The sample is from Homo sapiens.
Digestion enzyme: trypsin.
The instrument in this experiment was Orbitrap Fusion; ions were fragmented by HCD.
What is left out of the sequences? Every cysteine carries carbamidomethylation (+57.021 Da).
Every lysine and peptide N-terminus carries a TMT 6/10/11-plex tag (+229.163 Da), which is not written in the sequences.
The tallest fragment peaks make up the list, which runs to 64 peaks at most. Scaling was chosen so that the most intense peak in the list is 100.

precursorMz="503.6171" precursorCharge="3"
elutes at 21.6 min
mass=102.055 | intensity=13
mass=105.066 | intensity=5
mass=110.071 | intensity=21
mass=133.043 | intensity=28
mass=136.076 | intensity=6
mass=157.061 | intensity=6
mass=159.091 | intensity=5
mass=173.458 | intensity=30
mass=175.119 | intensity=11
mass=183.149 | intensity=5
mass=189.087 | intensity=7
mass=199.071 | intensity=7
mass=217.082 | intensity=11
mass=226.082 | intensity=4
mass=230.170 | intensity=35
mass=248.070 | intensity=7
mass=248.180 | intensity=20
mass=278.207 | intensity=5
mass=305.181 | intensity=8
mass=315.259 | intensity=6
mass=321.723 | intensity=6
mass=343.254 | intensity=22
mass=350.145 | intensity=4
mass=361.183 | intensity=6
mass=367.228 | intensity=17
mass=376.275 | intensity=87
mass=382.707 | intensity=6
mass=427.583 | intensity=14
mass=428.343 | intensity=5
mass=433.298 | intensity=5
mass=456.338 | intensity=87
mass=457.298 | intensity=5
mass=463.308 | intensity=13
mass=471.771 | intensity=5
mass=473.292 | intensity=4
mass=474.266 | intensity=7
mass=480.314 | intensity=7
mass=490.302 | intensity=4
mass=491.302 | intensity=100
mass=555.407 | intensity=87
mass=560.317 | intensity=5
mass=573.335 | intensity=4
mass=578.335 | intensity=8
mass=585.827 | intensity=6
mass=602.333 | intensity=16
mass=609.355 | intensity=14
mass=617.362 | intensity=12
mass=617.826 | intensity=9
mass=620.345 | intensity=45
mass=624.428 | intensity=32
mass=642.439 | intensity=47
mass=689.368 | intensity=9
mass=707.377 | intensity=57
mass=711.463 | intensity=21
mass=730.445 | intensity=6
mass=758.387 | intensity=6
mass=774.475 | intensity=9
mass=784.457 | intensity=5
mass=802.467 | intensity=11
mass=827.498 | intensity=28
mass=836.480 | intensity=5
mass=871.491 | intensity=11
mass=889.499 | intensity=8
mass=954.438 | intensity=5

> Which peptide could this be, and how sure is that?
1. LIVSCSEDK (99%)

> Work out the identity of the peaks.
102.06: imm. E; 133.04: imm. C(cam); 189.09: internal SE-28; 199.07: internal SE-18; 217.08: internal SE; 230.17: whole tag; 248.07: internal SC; 315.26: a1; 343.25: b1; 376.28: y1; 428.34: a2; 456.34: b2; 473.29: y2-18; 491.30: y2; 555.41: b3; 602.33: y3-18; 620.35: y3; 624.43: b4-18; 642.44: b4; 689.37: y4-18; 707.38: y4; 774.48: a5; 784.46: b5-18; 802.47: b5; 871.49: b6-18; 889.50: b6; 954.44: y6
Likely co-fragmented peptide: HLEINPDHPIVETLR [z=4] - 175.12: y1; 480.31: b2; 609.36: b3; 617.36: y5; 730.45: y6; 827.50: y7; 836.48: b5